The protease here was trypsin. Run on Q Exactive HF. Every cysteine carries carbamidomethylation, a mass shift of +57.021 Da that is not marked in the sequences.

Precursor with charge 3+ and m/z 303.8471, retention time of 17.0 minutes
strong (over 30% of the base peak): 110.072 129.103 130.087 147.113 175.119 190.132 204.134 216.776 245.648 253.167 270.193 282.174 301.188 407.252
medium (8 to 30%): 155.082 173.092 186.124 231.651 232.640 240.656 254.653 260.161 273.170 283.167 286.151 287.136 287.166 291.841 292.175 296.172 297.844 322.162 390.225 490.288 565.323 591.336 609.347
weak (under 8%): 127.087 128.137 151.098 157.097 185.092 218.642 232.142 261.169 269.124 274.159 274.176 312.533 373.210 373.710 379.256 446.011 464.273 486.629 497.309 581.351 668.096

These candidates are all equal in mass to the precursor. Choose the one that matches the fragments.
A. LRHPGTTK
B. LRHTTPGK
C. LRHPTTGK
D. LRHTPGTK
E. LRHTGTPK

Chosen: B (LRHTTPGK). Counting the matched b and y ions gives 3 for A, 8 for B, 4 for C, 4 for D and 6 for E.

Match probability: 0.99
Matched peaks: imm(H) 110.072; b2-NH3(2+) 127.087; y1-H2O 129.103; y1-NH3 130.087; y1 147.113; y3(2+) 151.098; int(PG) 155.082; y2-H2O 186.124; y2 204.134; b4-H2O(2+) 245.648; b2-NH3 253.167; b4(2+) 254.653; b2 270.193; b5-H2O(2+) 296.172; precursor-H2O(3+) 297.844; y3 301.188; b7-H2O(2+) 373.210; a3 379.256; b3-NH3 390.225; b3 407.252; b4-H2O 490.288; a5 581.351; b5-H2O 591.336; b5 609.347